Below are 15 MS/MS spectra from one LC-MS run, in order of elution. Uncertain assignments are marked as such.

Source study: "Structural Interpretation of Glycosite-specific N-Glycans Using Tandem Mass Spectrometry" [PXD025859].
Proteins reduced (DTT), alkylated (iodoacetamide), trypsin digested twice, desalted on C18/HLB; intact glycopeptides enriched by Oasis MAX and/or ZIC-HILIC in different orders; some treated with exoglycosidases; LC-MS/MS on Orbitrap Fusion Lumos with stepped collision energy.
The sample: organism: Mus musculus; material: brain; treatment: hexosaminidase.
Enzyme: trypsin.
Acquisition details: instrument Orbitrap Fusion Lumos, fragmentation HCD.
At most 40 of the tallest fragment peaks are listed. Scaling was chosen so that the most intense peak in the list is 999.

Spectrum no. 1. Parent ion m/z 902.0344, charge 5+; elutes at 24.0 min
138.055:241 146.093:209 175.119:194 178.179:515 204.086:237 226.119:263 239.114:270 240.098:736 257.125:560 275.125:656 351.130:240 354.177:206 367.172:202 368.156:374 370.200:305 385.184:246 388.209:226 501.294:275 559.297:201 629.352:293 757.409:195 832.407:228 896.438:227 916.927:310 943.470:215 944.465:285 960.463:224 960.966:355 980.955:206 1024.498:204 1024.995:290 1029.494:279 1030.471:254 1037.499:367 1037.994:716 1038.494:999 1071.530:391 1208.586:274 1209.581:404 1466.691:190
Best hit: HHLLQQQQ(+0.98)QQQHQQQQQQQPQQQQQQHQQQQQQQR as its M+1 isotope 10% or HHLLQQQQQQ(+0.98)QHQQQQQQ(+0.98)QPQQQQQQHQQQQQQQR 5% or HHLLQQQQQQQ(+0.98)HQQQQQQ(+0.98)QPQQQQQQHQQQQQQQR 5% or HHLLQQQQQ(+0.98)QQHQQQQQQ(+0.98)QPQQQQQQHQQQQQQQR 5% or anything else 75%
Measured neutral mass: 4505.136 Da (M+1 peak)
Ions assigned for the leading candidate:
138.055 241 n/a
146.093 209 n/a
175.119 194 y(1)
178.179 515 n/a
204.086 237 n/a
226.119 263 n/a
239.114 270 n/a
240.098 736 n/a
257.125 560 n/a
275.125 656 b(2)
351.130 240 n/a
354.177 206 int. QQP
367.172 202 n/a
368.156 374 n/a
370.200 305 b(3)-H2O
385.184 246 int. QQQ
388.209 226 b(3)
501.294 275 b(4)
559.297 201 y(4)
629.352 293 b(5)
757.409 195 b(6)
832.407 228 b(13)++
896.438 227 b(14)++
916.927 310 n/a
943.470 215 y(7)
944.465 285 y(7) 13C
960.463 224 b(15)++
960.966 355 b(15)++ 13C
980.955 206 n/a
1024.498 204 b(16)++
1024.995 290 b(16)++ 13C
1029.494 279 n/a
1030.471 254 n/a
1037.499 367 y(16)++
1037.994 716 y(16)++ 13C
1038.494 999 y(16)++ 13C2
1071.530 391 y(8)
1208.586 274 y(9)
1209.581 404 y(9) 13C
1466.691 190 n/a

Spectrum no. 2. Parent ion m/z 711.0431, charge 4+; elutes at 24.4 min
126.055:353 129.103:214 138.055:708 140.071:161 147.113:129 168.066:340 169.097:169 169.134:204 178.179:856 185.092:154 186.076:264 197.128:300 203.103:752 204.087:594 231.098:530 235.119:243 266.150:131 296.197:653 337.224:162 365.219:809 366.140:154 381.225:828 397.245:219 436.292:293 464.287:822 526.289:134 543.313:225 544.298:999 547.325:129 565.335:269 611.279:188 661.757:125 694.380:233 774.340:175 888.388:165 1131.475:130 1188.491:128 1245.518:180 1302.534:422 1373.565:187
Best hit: TEN(+0.98)AGDQHGGGGGGGSGAAGGGGGENYDDPHK 35% or TENAGDQHGGGGGGGSGAAGGGGGENYDDPHK as its M+1 isotope 25% or TENAGDQ(+0.98)HGGGGGGGSGAAGGGGGENYDDPHK 20% or anything else 20%
Measured neutral mass: 2840.143 Da
Ions assigned for the leading candidate:
126.055 353 n/a
129.103 214 y(1)-H2O
138.055 708 n/a
140.071 161 n/a
147.113 129 y(1)
168.066 340 n/a
169.097 169 n/a
169.134 204 n/a
178.179 856 n/a
185.092 154 n/a
186.076 264 n/a
197.128 300 n/a
203.103 752 a(2)
204.087 594 n/a
231.098 530 b(2)
235.119 243 n/a
266.150 131 n/a
296.197 653 n/a
337.224 162 n/a
365.219 809 n/a
366.140 154 n/a
381.225 828 y(3)
397.245 219 n/a
436.292 293 n/a
464.287 822 n/a
526.289 134 n/a
543.313 225 n/a
544.298 999 n/a
547.325 129 n/a
565.335 269 n/a
611.279 188 y(5)
661.757 125 b(16)-H2O++
694.380 233 n/a
774.340 175 y(6)
888.388 165 y(7)
1131.475 130 y(10)
1188.491 128 y(11)
1245.518 180 y(12)
1302.534 422 y(13)
1373.565 187 y(14)

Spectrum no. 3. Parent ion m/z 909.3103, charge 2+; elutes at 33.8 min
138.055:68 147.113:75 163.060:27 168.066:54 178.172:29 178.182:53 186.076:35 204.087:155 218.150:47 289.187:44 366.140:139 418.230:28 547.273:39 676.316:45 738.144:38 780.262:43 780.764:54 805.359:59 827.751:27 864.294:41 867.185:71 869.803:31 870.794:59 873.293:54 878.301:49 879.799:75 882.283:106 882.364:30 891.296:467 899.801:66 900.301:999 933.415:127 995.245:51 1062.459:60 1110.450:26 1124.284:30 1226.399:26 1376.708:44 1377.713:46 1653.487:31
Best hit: EEGEEEEGAEEEEAAK and an iron(III) ion in place of three protons (+52.911 Da), position not fixed by the fragments 90%
Organism: Mus musculus; Measured neutral mass: 1816.606 Da
Ions assigned:
138.055 68 n/a
147.113 75 y(1)
163.060 27 n/a
168.066 54 n/a
178.172 29 n/a
178.182 53 n/a
186.076 35 n/a
204.087 155 n/a
218.150 47 y(2)
289.187 44 y(3)
366.140 139 n/a
418.230 28 y(4)
547.273 39 y(5)
676.316 45 y(6)
738.144 38 b(6)-H2O
780.262 43 y(14)++
780.764 54 y(14)++ 13C
805.359 59 y(7)
827.751 27 n/a
864.294 41 n/a
867.185 71 b(7)-H2O
869.803 31 n/a
870.794 59 n/a
873.293 54 n/a
878.301 49 n/a
879.799 75 n/a
882.283 106 n/a
882.364 30 n/a
891.296 467 n/a
899.801 66 n/a
900.301 999 p-H2O++
933.415 127 y(9)
995.245 51 b(9)-H2O
1062.459 60 y(10)
1110.450 26 n/a
1124.284 30 b(10)-H2O
1226.399 26 n/a
1376.708 44 n/a
1377.713 46 n/a
1653.487 31 b(15)-H2O

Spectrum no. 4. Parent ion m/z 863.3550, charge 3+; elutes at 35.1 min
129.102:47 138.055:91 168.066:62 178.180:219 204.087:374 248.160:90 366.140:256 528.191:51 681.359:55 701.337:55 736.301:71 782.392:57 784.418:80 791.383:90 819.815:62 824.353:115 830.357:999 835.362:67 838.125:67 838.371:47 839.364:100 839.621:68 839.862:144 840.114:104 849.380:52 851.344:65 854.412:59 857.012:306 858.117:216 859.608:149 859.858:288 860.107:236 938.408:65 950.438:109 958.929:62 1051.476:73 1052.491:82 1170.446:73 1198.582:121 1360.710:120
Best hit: NNNSQQENSSRES(+79.97)PSIEDEDTK 40% or NNNSQQENSSRESPS(+79.97)IEDEDTK 10% or NNNSQQENS(+79.97)SRESPSIEDEDTK 5% or anything else 45%
These differ only in where the modification sits.
Measured neutral mass: 2587.043 Da
Ions assigned for the leading candidate:
129.102 47 y(1)-H2O
138.055 91 n/a
168.066 62 n/a
178.180 219 n/a
204.087 374 n/a
248.160 90 y(2)
366.140 256 n/a
528.191 51 n/a
681.359 55 n/a
701.337 55 n/a
736.301 71 y(6)
782.392 57 n/a
784.418 80 n/a
791.383 90 n/a
819.815 62 n/a
824.353 115 n/a
830.357 999 y(14)++
835.362 67 n/a
838.125 67 n/a
838.371 47 y(15)-H3PO4++
839.364 100 n/a
839.621 68 n/a
839.862 144 n/a
840.114 104 n/a
849.380 52 y(7)
851.344 65 n/a
854.412 59 n/a
857.012 306 n/a
858.117 216 n/a
859.608 149 n/a
859.858 288 n/a
860.107 236 n/a
938.408 65 n/a
950.438 109 n/a
958.929 62 n/a
1051.476 73 n/a
1052.491 82 n/a
1170.446 73 n/a
1198.582 121 n/a
1360.710 120 n/a

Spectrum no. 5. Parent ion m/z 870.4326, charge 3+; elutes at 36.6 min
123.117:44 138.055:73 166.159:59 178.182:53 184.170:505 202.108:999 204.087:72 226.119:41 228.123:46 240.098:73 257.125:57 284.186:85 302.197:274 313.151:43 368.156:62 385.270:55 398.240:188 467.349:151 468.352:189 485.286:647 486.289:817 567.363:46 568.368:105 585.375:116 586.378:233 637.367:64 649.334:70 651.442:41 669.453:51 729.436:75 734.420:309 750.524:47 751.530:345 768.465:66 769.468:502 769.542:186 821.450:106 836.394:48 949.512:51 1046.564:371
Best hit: GGTPPQQQ(+0.98)QQQQQQPGASPPAAPGPK 10% or GGTPPQQQQ(+0.98)QQQQQPGASPPAAPGPK 10% or GGTPPQQQQQQQ(+0.98)QQPGASPPAAPGPK 10% or GGTPPQQQQQQQQ(+0.98)QPGASPPAAPGPK 10% or anything else 60%
These differ only in where the modification sits.
Measured neutral mass: 2608.276 Da
Ions assigned for the leading candidate:
123.117 44 n/a
138.055 73 n/a
166.159 59 n/a
178.182 53 n/a
184.170 505 n/a
202.108 999 n/a
204.087 72 n/a
226.119 41 n/a
228.123 46 n/a
240.098 73 n/a
257.125 57 n/a
284.186 85 n/a
302.197 274 n/a
313.151 43 b(4)
368.156 62 n/a
385.270 55 n/a
398.240 188 y(4)
467.349 151 n/a
468.352 189 n/a
485.286 647 n/a
486.289 817 n/a
567.363 46 n/a
568.368 105 n/a
585.375 116 n/a
586.378 233 n/a
637.367 64 y(7)
649.334 70 n/a
651.442 41 n/a
669.453 51 n/a
729.436 75 n/a
734.420 309 y(8)
750.524 47 n/a
751.530 345 n/a
768.465 66 n/a
769.468 502 n/a
769.542 186 n/a
821.450 106 y(9)
836.394 48 n/a
949.512 51 y(11)
1046.564 371 y(12)

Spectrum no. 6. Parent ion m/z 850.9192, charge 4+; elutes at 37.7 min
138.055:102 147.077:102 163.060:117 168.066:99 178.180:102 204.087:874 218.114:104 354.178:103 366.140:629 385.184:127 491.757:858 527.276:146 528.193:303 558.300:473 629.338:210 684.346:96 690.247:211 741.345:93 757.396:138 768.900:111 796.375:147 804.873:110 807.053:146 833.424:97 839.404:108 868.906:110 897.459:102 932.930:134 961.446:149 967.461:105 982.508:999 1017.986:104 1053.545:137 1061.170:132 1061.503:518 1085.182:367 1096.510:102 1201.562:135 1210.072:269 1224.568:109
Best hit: QPQTQQQQQ(+0.98)QQQQQQGLGQQAPQQAPSQAR 40% or QPQTQQQQQQ(+0.98)QQQQQGLGQQAPQQAPSQAR 15% or QPQTQQQQQQQ(+0.98)QQQQGLGQQAPQQAPSQAR 5% or QPQTQQQQ(+0.98)QQQQQQQGLGQQAPQQAPSQAR 5% or anything else 35%
These differ only in where the modification sits.
Measured neutral mass: 3399.648 Da
Ions assigned for the leading candidate:
138.055 102 n/a
147.077 102 n/a
163.060 117 n/a
168.066 99 n/a
178.180 102 n/a
204.087 874 n/a
218.114 104 n/a
354.178 103 b(3)
366.140 629 n/a
385.184 127 int. QQQ
491.757 858 y(9)++
527.276 146 y(10)++
528.193 303 n/a
558.300 473 y(5)
629.338 210 y(6)
684.346 96 n/a
690.247 211 n/a
741.345 93 n/a
757.396 138 y(7)
768.900 111 y(15)++
796.375 147 n/a
804.873 110 n/a
807.053 146 n/a
833.424 97 n/a
839.404 108 b(7)
868.906 110 n/a
897.459 102 n/a
932.930 134 n/a
961.446 149 n/a
967.461 105 b(8)
982.508 999 y(9)
1017.986 104 n/a
1053.545 137 y(10)
1061.170 132 n/a
1061.503 518 n/a
1085.182 367 n/a
1096.510 102 b(9)
1201.562 135 n/a
1210.072 269 n/a
1224.568 109 b(10)

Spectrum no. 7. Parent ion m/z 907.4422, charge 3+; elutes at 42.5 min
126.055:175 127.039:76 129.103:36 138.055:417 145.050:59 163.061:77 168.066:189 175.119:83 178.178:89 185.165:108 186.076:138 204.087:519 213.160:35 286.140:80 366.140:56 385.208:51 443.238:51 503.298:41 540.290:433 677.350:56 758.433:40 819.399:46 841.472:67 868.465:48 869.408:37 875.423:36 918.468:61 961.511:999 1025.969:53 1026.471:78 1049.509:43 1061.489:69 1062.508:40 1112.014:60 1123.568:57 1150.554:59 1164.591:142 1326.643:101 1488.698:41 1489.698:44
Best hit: VLDGLTAGSSSASQQQQQQ(+0.98)QHPPGNR 30% or VLDGLTAGSSSASQQQQQQQ(+0.98)HPPGNR 25% or VLDGLTAGSSSASQQQQQ(+0.98)QQHPPGNR 25% or anything else 20%
These differ only in where the modification sits.
Measured neutral mass: 2719.305 Da
Ions assigned for the leading candidate:
126.055 175 n/a
127.039 76 n/a
129.103 36 n/a
138.055 417 n/a
145.050 59 n/a
163.061 77 n/a
168.066 189 n/a
175.119 83 y(1)
178.178 89 n/a
185.165 108 a(2)
186.076 138 n/a
204.087 519 n/a
213.160 35 b(2)
286.140 80 int. LDG
366.140 56 n/a
385.208 51 b(4)
443.238 51 y(4)
503.298 41 n/a
540.290 433 y(5)
677.350 56 y(6)
758.433 40 n/a
819.399 46 n/a
841.472 67 n/a
868.465 48 n/a
869.408 37 n/a
875.423 36 n/a
918.468 61 n/a
961.511 999 n/a
1025.969 53 y(19)++
1026.471 78 y(19)++ 13C
1049.509 43 n/a
1061.489 69 y(20)++
1062.508 40 y(9)
1112.014 60 y(21)++
1123.568 57 n/a
1150.554 59 n/a
1164.591 142 n/a
1326.643 101 n/a
1488.698 41 n/a
1489.698 44 n/a

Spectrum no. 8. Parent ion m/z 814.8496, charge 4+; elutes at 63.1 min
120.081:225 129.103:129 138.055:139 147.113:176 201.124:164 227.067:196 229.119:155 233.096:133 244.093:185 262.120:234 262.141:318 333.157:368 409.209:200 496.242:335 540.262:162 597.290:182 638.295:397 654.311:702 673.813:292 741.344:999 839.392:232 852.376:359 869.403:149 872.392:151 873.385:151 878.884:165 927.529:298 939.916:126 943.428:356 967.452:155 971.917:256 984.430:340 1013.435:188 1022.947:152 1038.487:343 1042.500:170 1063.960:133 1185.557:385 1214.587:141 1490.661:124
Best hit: MTVAHM(+15.99)WFDNQIHEADTTEN(+0.98)QSGVSFDK as its M+1 isotope 40% or MTVAHM(+15.99)WFDNQIHEADTTEN(+0.98)Q(+0.98)SGVSFDK 15% or MTVAHM(+15.99)WFDNQIHEADTTENQ(+0.98)SGVSFDK as its M+1 isotope 10% or MTVAHMW(+15.99)FDNQIHEADTTEN(+0.98)Q(+0.98)SGVSFDK 10% or anything else 25%
Measured neutral mass: 3255.369 Da (M+1 peak)
Ions assigned for the leading candidate:
120.081 225 immonium F
129.103 129 y(1)-H2O
138.055 139 n/a
147.113 176 y(1)
201.124 164 n/a
227.067 196 n/a
229.119 155 n/a
233.096 133 b(2)
244.093 185 n/a
262.120 234 n/a
262.141 318 y(2)
333.157 368 n/a
409.209 200 y(3)
496.242 335 y(4)
540.262 162 b(5)
597.290 182 n/a
638.295 397 n/a
654.311 702 n/a
673.813 292 n/a
741.344 999 n/a
839.392 232 n/a
852.376 359 n/a
869.403 149 n/a
872.392 151 n/a
873.385 151 b(7)
878.884 165 b(14)++
927.529 298 n/a
939.916 126 y(17)++
943.428 356 n/a
967.452 155 n/a
971.917 256 b(16)++
984.430 340 n/a
1013.435 188 b(17)-H2O++
1022.947 152 n/a
1038.487 343 n/a
1042.500 170 n/a
1063.960 133 b(18)-H2O++
1185.557 385 n/a
1214.587 141 n/a
1490.661 124 b(12)

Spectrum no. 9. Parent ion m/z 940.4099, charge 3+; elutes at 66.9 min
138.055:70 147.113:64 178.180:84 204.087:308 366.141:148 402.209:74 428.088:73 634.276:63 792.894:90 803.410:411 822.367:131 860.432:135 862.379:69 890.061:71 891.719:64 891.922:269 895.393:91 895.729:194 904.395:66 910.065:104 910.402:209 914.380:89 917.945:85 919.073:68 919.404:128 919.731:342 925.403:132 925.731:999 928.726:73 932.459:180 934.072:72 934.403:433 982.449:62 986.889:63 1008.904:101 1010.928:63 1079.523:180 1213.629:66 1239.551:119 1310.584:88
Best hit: AYHEQLSVAEITNAC(+57.02)FEPANQM(+15.99)VK plus an iron(III) ion in place of three protons (+52.911 Da), site not determined 40% or anything else 60%
Measured neutral mass: 2818.208 Da
Ions assigned:
138.055 70 n/a
147.113 64 y(1)
178.180 84 n/a
204.087 308 n/a
366.141 148 n/a
402.209 74 y(7)++
428.088 73 n/a
634.276 63 n/a
792.894 90 n/a
803.410 411 y(7)
822.367 131 n/a
860.432 135 n/a
862.379 69 y(22)+++
890.061 71 n/a
891.719 64 n/a
891.922 269 n/a
895.393 91 n/a
895.729 194 n/a
904.395 66 n/a
910.065 104 n/a
910.402 209 n/a
914.380 89 n/a
917.945 85 n/a
919.073 68 p-CH4SO+++
919.404 128 p-CH4SO+++ 13C
919.731 342 p-CH4SO+++ 13C2
925.403 132 n/a
925.731 999 n/a
928.726 73 n/a
932.459 180 y(8)
934.072 72 n/a
934.403 433 p-H2O+++
982.449 62 n/a
986.889 63 n/a
1008.904 101 b(17)++
1010.928 63 n/a
1079.523 180 y(9)
1213.629 66 n/a
1239.551 119 y(10)
1310.584 88 y(11)

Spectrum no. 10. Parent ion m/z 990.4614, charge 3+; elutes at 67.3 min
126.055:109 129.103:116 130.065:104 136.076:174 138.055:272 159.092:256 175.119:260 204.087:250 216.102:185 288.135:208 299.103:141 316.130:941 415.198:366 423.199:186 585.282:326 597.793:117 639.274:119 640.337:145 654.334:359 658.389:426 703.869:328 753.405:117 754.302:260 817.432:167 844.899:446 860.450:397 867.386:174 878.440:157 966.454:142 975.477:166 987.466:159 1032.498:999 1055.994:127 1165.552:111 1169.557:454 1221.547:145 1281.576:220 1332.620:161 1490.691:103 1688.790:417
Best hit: WEVISDEHGIDPTGTYHGDSDLQLER 99%
Calculated mass: 2968.3475 Da; Measured neutral mass: 2968.362 Da; Specificity: one end was not made by the enzyme; Stretches of unproven order: W1-E2, S5-E7, G9-D11, P12-T13, G14-T15, S20-D21, L22-E25
Ions assigned:
126.055 109 n/a
129.103 116 n/a
130.065 104 n/a
136.076 174 immonium Y
138.055 272 n/a
159.092 256 immonium W
175.119 260 y(1)
204.087 250 n/a
216.102 185 n/a
288.135 208 a(2)
299.103 141 n/a
316.130 941 b(2)
415.198 366 b(3)
423.199 186 int. HGID
585.282 326 y(10)++
597.793 117 n/a
639.274 119 n/a
640.337 145 n/a
654.334 359 n/a
658.389 426 y(5)
703.869 328 n/a
753.405 117 n/a
754.302 260 n/a
817.432 167 n/a
844.899 446 y(15)++
860.450 397 y(7)
867.386 174 n/a
878.440 157 n/a
966.454 142 n/a
975.477 166 y(8)
987.466 159 y(18)++
1032.498 999 y(9)
1055.994 127 y(19)++
1165.552 111 n/a
1169.557 454 y(10)
1221.547 145 y(22)++
1281.576 220 b(11)
1332.620 161 y(11)
1490.691 103 y(13)
1688.790 417 y(15)

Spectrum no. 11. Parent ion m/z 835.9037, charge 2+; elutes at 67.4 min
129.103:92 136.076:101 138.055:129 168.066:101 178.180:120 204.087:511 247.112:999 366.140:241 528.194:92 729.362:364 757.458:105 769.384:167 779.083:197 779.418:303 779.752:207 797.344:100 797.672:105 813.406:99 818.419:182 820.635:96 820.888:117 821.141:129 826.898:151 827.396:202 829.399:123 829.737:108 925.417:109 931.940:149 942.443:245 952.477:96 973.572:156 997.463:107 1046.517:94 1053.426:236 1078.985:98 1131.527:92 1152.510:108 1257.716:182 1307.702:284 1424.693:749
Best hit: none found
Measured neutral mass: 1669.793 Da

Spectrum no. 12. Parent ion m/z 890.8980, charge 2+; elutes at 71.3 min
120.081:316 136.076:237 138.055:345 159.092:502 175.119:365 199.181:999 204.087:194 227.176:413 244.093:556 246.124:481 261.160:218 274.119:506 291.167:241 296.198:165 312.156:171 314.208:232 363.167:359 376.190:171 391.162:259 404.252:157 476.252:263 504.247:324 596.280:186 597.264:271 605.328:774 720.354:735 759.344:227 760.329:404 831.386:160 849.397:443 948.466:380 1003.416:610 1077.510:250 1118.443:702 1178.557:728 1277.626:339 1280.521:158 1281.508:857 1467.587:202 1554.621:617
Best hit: LISWYDNEYGYSN(+0.98)R 55% or LISWYDN(+0.98)EYGYSNR 30% or anything else 15%
These differ only in where the modification sits.
Measured neutral mass: 1779.781 Da
Ions assigned for the leading candidate:
120.081 316 n/a
136.076 237 immonium Y
138.055 345 n/a
159.092 502 immonium W
175.119 365 y(1)
199.181 999 a(2)
204.087 194 n/a
227.176 413 b(2)
244.093 556 int. NE
246.124 481 int. SW-CO
261.160 218 n/a
274.119 506 int. SW
291.167 241 n/a
296.198 165 b(3)-H2O
312.156 171 n/a
314.208 232 b(3)
363.167 359 n/a
376.190 171 n/a
391.162 259 n/a
404.252 157 n/a
476.252 263 n/a
504.247 324 n/a
596.280 186 n/a
597.264 271 y(5)
605.328 774 n/a
720.354 735 n/a
759.344 227 n/a
760.329 404 y(6)
831.386 160 n/a
849.397 443 n/a
948.466 380 n/a
1003.416 610 y(8)
1077.510 250 n/a
1118.443 702 y(9)
1178.557 728 n/a
1277.626 339 n/a
1280.521 158 n/a
1281.508 857 y(10)
1467.587 202 y(11)
1554.621 617 y(12)

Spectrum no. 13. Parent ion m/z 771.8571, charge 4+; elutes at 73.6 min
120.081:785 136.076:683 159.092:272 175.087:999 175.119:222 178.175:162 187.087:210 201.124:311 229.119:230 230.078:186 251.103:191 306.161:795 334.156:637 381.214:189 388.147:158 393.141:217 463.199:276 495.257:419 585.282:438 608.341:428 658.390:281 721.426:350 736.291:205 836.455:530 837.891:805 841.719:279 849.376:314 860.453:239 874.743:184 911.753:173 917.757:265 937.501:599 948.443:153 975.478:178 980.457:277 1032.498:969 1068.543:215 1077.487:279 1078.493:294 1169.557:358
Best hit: FWEVISD(-18.01)EHGIDPTGSYHGDSDLQLER 25% or FWEVIS(-18.01)DEHGIDPTGSYHGDSDLQLER 5% or FWEVISDE(-18.01)HGIDPTGSYHGDSDLQLER 5% or anything else 65%
These differ only in where the modification sits.
Measured neutral mass: 3083.399 Da
Ions assigned for the leading candidate:
120.081 785 immonium F
136.076 683 immonium Y
159.092 272 immonium W
175.087 999 n/a
175.119 222 y(1)
178.175 162 n/a
187.087 210 n/a
201.124 311 int. IS
229.119 230 int. EV
230.078 186 n/a
251.103 191 int. SY
306.161 795 a(2)
334.156 637 b(2)
381.214 189 n/a
388.147 158 n/a
393.141 217 n/a
463.199 276 b(3)
495.257 419 n/a
585.282 438 y(10)++
608.341 428 n/a
658.390 281 y(5)
721.426 350 n/a
736.291 205 n/a
836.455 530 n/a
837.891 805 y(15)++
841.719 279 y(23)+++
849.376 314 n/a
860.453 239 y(7)
874.743 184 y(24)+++
911.753 173 n/a
917.757 265 y(25)+++
937.501 599 n/a
948.443 153 n/a
975.478 178 y(8)
980.457 277 y(18)++
1032.498 969 y(9)
1068.543 215 n/a
1077.487 279 n/a
1078.493 294 n/a
1169.557 358 y(10)

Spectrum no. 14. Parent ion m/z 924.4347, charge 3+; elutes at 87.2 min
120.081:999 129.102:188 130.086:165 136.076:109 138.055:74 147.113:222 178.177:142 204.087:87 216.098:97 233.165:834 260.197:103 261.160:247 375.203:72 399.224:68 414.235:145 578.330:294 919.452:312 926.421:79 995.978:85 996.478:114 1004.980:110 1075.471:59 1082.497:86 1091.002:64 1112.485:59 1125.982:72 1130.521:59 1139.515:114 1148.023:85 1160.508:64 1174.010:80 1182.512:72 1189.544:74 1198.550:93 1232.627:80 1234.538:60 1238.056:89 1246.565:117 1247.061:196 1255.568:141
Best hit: no confident match
Measured neutral mass: 2770.282 Da

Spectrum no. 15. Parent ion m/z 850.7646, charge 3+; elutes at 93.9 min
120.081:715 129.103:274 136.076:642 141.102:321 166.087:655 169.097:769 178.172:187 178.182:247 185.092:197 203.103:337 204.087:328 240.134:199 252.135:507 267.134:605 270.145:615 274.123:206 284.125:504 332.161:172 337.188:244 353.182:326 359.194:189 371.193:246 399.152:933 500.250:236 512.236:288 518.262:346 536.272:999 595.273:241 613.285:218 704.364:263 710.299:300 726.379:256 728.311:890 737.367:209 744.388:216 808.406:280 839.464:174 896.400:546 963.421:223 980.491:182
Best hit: GSITSVQAIYVPADDLTDPAPATTF 90%
Calculated mass: 2549.2537 Da; Measured neutral mass: 2549.272 Da; Specificity: one end was not made by the enzyme; Stretches of unproven order: G1-T4, S5-A8, I9-D18, P19-A20, P21-T23
Ions assigned:
120.081 715 immonium F
129.103 274 n/a
136.076 642 immonium Y
141.102 321 n/a
166.087 655 y(1)
169.097 769 n/a
178.172 187 n/a
178.182 247 n/a
185.092 197 n/a
203.103 337 n/a
204.087 328 n/a
240.134 199 b(3)-H2O
252.135 507 int. PAT-H2O
267.134 605 y(2)
270.145 615 int. PAT
274.123 206 n/a
284.125 504 int. PAD
332.161 172 n/a
337.188 244 int. PAPA
353.182 326 n/a
359.194 189 b(4)
371.193 246 int. PATT
399.152 933 int. PADD
500.250 236 n/a
512.236 288 int. PADDL
518.262 346 y(5)-H2O
536.272 999 y(5)
595.273 241 n/a
613.285 218 int. PADDLT
704.364 263 y(7)
710.299 300 n/a
726.379 256 b(8)-H2O
728.311 890 n/a
737.367 209 n/a
744.388 216 b(8)
808.406 280 n/a
839.464 174 b(9)-H2O
896.400 546 n/a
963.421 223 n/a
980.491 182 n/a